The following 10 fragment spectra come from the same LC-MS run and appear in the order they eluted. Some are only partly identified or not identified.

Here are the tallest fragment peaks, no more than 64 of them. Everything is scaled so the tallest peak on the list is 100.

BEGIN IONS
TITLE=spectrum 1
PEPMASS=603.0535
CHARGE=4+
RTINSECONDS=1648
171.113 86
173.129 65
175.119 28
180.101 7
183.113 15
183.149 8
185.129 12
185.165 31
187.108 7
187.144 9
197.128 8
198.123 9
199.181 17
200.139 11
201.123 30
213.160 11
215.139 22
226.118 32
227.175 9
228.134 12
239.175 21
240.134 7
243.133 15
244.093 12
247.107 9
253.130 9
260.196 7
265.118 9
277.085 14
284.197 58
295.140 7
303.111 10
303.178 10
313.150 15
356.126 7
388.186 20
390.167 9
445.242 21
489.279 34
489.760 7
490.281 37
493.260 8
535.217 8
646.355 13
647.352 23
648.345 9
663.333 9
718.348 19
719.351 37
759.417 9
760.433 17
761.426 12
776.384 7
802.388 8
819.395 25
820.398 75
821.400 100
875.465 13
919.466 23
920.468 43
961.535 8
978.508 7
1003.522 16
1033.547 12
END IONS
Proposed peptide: EYLM(ox)EPLPQSINPNHK(cam)PSNK
Certainty: 0.20
Not ruled out: EYLM(ox)EPLPQSINPNH(cam)KPSNK - 0.15; other - 0.65
The site of the modification is ambiguous.
Fragment assignments (best match): y16-NH3(2+) = 920.468 | y4 = 445.242 | b3-H2O = 388.186 | a2 = 265.118 | b4-H2O = 535.217 | y8(2+) = 489.760 | y8 = 978.508

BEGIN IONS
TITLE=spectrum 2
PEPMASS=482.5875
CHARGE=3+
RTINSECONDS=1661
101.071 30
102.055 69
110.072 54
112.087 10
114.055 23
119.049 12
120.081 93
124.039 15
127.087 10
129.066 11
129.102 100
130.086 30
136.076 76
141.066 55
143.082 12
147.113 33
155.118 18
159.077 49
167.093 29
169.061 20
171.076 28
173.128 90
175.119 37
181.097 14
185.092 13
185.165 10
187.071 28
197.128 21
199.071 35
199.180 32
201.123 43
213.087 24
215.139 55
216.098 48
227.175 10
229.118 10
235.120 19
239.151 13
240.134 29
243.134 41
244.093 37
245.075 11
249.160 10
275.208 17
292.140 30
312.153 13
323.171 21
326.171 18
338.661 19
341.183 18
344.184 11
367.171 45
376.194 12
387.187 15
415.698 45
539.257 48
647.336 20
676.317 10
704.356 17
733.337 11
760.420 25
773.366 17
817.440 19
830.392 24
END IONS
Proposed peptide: (cam)-GELETVLDEQKK
Certainty: 0.15
Not ruled out: GE(cam)LETVLDEQKK - 0.10; other - 0.75
The site of the modification is ambiguous.
Fragment assignments (best match): y1-H2O = 129.102 | Imm-E = 102.055 | a2 = 216.098 | b2 = 244.093 | y1 = 147.113 | Imm-Q = 101.071 | y1-NH3 = 130.086 | y6 = 760.420 | y5 = 647.336 | y2 = 275.208

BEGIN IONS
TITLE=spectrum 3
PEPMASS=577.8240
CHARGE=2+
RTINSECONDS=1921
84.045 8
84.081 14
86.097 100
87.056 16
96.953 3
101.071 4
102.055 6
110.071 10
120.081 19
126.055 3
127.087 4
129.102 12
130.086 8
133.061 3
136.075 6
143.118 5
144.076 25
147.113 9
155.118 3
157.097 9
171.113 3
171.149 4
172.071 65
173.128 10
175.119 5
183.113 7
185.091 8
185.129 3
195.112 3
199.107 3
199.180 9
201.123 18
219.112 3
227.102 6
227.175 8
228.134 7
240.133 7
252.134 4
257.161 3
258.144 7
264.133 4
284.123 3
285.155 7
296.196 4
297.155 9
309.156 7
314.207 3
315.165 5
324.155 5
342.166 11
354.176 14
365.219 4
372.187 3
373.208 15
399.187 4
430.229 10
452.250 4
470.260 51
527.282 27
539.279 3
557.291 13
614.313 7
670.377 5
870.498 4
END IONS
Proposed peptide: (cam)-GGLSIISPPEK
Certainty: 0.70
Not ruled out: other - 0.30
Fragment assignments: Imm-L/I = 86.097 | b2 = 172.071 | y4 = 470.260 | a2 = 144.076 | int. LS = 201.123 | a1 = 87.056 | y3 = 373.208 | Imm-K-NH3 = 84.081 | b4-H2O = 354.176 | y5 = 557.291 | y1-H2O = 129.102 | int. LS-CO = 173.128 | int. SP-CO = 157.097 | int. II-CO = 199.180 | y1 = 147.113 | y1-NH3 = 130.086 | int. II = 227.175 | Imm-E-H2O = 84.045 | int. SP = 185.091 | y2-H2O = 258.144 | int. LS-H2O = 183.113 | b3 = 285.155 | Imm-E = 102.055 | int. PE = 227.102 | y6 = 670.377 | int. PPE = 324.155 | int. GL-CO = 143.118 | y8 = 870.498 | int. LSI-H2O = 296.196 | y4-H2O = 452.250 | a3 = 257.161 | int. PP = 195.112 | int. GL = 171.113 | y5-H2O = 539.279 | b4 = 372.187 | int. PE-CO = 199.107 | int. LSI = 314.207

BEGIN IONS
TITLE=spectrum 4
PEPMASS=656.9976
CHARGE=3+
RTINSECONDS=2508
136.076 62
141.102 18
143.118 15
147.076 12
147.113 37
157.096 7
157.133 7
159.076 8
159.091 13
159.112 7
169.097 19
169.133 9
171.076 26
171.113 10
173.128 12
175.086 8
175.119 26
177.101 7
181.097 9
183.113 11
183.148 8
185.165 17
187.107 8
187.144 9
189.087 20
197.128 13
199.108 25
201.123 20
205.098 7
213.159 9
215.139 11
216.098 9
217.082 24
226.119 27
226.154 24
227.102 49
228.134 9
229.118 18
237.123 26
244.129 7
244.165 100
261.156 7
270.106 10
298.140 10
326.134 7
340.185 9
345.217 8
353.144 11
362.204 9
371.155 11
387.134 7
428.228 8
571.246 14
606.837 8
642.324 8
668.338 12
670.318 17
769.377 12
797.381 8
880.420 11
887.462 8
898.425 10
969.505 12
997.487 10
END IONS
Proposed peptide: VERPADETVVEGTPEIVGA via the M+1 peak
Certainty: 0.75
Not ruled out: other - 0.25
Fragment assignments: a2 = 201.123 | b2 = 229.118 | y2 = 147.076 | b6 = 668.338 | a9 = 969.505 | b8-H2O = 880.420 | b9 = 997.487 | b8 = 898.425 | y3-H2O = 228.134 | b7 = 797.381

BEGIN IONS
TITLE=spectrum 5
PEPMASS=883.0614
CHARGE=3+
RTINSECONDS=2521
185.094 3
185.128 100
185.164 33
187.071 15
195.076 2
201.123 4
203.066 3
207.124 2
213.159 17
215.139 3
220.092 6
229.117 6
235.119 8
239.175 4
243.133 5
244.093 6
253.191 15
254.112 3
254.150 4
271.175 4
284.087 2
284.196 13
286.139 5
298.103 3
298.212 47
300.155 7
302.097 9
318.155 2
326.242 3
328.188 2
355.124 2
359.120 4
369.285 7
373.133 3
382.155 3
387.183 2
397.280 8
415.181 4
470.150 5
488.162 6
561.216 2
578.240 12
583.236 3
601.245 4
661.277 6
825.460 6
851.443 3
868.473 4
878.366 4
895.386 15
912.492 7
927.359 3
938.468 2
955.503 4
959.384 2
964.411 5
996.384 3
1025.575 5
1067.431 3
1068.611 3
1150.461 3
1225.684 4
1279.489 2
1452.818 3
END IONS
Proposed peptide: IALVIDGEGELEM(ox)AC(cam)PHMPSSSSNS
Certainty: 0.35
Not ruled out: IALVIDGEGELEMAC(cam)PHM(ox)PSSSSNS - 0.25; other - 0.40
The site of the modification is ambiguous.
Fragment assignments (best match): b2 = 185.128 | b3 = 298.212 | int. ALV = 284.196 | int. DGE = 302.097 | b4 = 397.280 | a4 = 369.285 | int. GEL = 300.155 | int. GEG = 244.093 | y2 = 220.092 | int. IDG = 286.139 | int. DGEG = 359.120 | b9 = 868.473 | int. IDGE = 415.181 | y2-NH3 = 203.066 | int. LVI = 326.242 | int. GEGE = 373.133 | int. VID = 328.188 | int. DGE-H2O = 284.087

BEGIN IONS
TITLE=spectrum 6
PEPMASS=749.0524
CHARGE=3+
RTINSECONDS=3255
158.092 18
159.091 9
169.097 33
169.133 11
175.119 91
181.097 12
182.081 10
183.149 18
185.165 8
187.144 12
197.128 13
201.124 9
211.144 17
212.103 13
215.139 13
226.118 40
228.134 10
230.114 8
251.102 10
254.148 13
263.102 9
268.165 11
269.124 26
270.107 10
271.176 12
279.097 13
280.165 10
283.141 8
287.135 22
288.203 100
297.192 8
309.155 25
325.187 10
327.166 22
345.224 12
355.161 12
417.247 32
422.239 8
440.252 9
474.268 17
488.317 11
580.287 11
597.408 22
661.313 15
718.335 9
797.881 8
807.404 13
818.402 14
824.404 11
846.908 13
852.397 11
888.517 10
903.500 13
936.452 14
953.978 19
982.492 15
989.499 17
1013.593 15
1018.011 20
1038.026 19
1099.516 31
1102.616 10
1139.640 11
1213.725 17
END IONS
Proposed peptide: LPAGTIVYLVNRDDEDE(cam)LR
Certainty: 0.20
Not ruled out: LPAGTIVYLVNRDDE(cam)DELR - 0.15; LPAGTIVYLVNRD(cam)DEDELR - 0.10; LPAGTIVYLVNRDD(cam)EDELR - 0.10; other - 0.45
The site of the modification is ambiguous.
Fragment assignments (best match): y2 = 288.203 | y1 = 175.119 | int. PAG = 226.118 | int. PAGT = 327.166 | y17(2+) = 1018.011 | y15(2+) = 953.978 | y1-NH3 = 158.092 | a2 = 183.149 | y3 = 474.268 | b2 = 211.144 | y16(2+) = 982.492 | int. AGT-H2O = 212.103 | y13(2+) = 846.908 | y2-NH3 = 271.176 | y5 = 718.335 | b5 = 440.252 | b5-H2O = 422.239 | int. AGT = 230.114

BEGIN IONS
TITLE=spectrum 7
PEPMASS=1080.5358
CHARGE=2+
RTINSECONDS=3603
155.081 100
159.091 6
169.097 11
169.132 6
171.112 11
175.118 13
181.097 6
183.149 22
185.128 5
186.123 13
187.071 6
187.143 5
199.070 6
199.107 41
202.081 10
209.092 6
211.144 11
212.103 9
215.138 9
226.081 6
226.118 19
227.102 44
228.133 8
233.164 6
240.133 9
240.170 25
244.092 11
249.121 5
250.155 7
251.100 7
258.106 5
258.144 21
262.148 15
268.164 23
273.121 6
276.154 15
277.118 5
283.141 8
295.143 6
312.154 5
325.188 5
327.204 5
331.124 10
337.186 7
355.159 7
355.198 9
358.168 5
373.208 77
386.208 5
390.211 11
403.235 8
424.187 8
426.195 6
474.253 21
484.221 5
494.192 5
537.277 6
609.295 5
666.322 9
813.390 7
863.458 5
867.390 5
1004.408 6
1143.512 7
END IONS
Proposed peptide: GPIYSNEFGK(cam)FFEITPEK
Certainty: 0.25
Not ruled out: GPIYSNE(cam)FGKFFEITPEK - 0.05; other - 0.70
The site of the modification is ambiguous.
Fragment assignments (best match): b2 = 155.081 | y3 = 373.208 | a3 = 240.170 | b3 = 268.164 | y4 = 474.253 | y2-H2O = 258.144 | y2 = 276.154 | int. FGK(cam) = 390.211 | int. SNE = 331.124 | y3-H2O = 355.198 | int. FFE = 424.187 | b3-H2O = 250.155 | y13-NH3(2+) = 813.390 | int. FGK(cam)F = 537.277 | y7 = 863.458

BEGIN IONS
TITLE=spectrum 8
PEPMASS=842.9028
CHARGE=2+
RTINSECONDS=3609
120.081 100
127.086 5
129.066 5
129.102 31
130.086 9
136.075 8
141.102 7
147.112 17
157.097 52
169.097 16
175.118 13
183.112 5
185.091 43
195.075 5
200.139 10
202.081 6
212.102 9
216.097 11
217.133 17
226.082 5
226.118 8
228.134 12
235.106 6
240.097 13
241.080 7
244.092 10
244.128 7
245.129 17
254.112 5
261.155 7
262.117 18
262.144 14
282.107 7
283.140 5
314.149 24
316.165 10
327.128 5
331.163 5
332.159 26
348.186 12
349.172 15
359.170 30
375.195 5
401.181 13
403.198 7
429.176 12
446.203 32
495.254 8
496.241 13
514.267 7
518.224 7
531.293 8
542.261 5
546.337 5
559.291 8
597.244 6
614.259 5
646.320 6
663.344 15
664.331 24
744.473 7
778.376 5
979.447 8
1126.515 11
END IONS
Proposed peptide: SPFNIFSNNPAFSN(deam)K
Certainty: 0.45
Not ruled out: SPFNIFSNN(deam)PAFSNK - 0.40; other - 0.15
The site of the modification is ambiguous.
Fragment assignments (best match): Imm-F = 120.081 | a2 = 157.097 | b2 = 185.091 | b4 = 446.203 | y1-H2O = 129.102 | int. PFN = 359.170 | b3 = 332.159 | y6 = 664.331 | b3-H2O = 314.149 | int. FN = 262.117 | int. PF-CO = 217.133 | int. PF = 245.129 | y1 = 147.112 | int. PA = 169.097 | y3 = 349.172 | y2 = 262.144 | y4 = 496.241 | int. NI = 228.134 | b4-NH3 = 429.176 | y10 = 1126.515 | int. NI-CO = 200.139 | int. PAF = 316.165 | y1-NH3 = 130.086 | int. NP = 212.102 | b5 = 559.291 | a5 = 531.293 | y9 = 979.447 | y2-H2O = 244.128 | int. PAFS = 403.198 | int. PA-CO = 141.102 | int. PAFSN(deam) = 518.224 | int. FS = 235.106 | y6-H2O = 646.320 | int. SN = 202.081 | int. NPA = 283.140 | b5-NH3 = 542.261 | y7 = 778.376 | y3-H2O = 331.163

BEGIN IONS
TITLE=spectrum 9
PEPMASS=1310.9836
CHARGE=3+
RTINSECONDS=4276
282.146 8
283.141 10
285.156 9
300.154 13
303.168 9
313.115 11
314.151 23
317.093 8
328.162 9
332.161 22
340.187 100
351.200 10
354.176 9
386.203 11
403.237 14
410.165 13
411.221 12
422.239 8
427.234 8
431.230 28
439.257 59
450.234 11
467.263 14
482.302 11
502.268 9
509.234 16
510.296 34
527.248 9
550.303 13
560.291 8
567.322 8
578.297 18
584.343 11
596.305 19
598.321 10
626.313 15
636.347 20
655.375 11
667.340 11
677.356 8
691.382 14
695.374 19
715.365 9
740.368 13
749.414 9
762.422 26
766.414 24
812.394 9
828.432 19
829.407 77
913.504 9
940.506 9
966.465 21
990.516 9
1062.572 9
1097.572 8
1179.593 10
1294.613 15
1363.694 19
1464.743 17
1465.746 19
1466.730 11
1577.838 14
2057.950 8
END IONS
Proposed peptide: AGQPIEVAPSFVFLASNQC(cam)SSYITGQVLHPN(deam)GGTVVNA
Certainty: 0.80
Not ruled out: other - 0.20
Fragment assignments: int. PIE = 340.187 | y9 = 829.407 | int. PIEV = 439.257 | int. PIEVA = 510.296 | int. PSFV = 431.230 | b8 = 766.414 | int. PSF-H2O = 314.151 | int. PSF = 332.161 | y10 = 966.465 | b6 = 596.305 | b7 = 695.374 | y15 M+1 = 1465.746 | y14 = 1363.694 | b6-H2O = 578.297 | y15 = 1464.743 | y25(2+) = 1294.613 | int. PSFVFL = 691.382 | b5 = 467.263 | y16 = 1577.838 | int. EVA = 300.154 | int. LASN = 386.203 | b5-NH3 = 450.234 | b12-NH3 = 1179.593 | int. GQP = 283.141 | y9-NH3 = 812.394 | y3 = 303.168 | y3-H2O = 285.156 | int. PN(deam)GGTV = 527.248 | b4 = 354.176 | b11 = 1097.572 | b7-H2O = 677.356 | int. EVA-H2O = 282.146 | y20-NH3 = 2057.950

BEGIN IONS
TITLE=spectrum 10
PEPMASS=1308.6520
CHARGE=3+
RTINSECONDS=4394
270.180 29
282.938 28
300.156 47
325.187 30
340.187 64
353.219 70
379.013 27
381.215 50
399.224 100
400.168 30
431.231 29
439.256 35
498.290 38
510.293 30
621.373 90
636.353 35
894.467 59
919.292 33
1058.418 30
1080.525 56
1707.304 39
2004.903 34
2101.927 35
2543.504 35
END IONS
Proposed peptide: ELGVVIPVSFFEEANNAHYN(deam)SIAIIDADGTDLGIYR
Certainty: 0.15
Not ruled out: ELGVVIPVSFFEEANN(deam)AHYNSIAIIDADGTDLGIYR - 0.15; ELGVVIPVSFFEEAN(deam)NAHYNSIAIIDADGTDLGIYR - 0.15; ELGVVIPVSFFEEANNAHYNSIAIIDADGTDLGIYR via the M+1 peak - 0.15; other - 0.40
The extra dalton could be deamidation or an isotope peak.
Fragment assignments (best match): b4 = 399.224 | y5 = 621.373 | y8 = 894.467 | y10 = 1080.525 | b4-H2O = 381.215 | b3 = 300.156 | b5 = 498.290 | int. PVSF = 431.231 | int. LGV = 270.180

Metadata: Digestion: trypsin. Fragmentation method: HCD.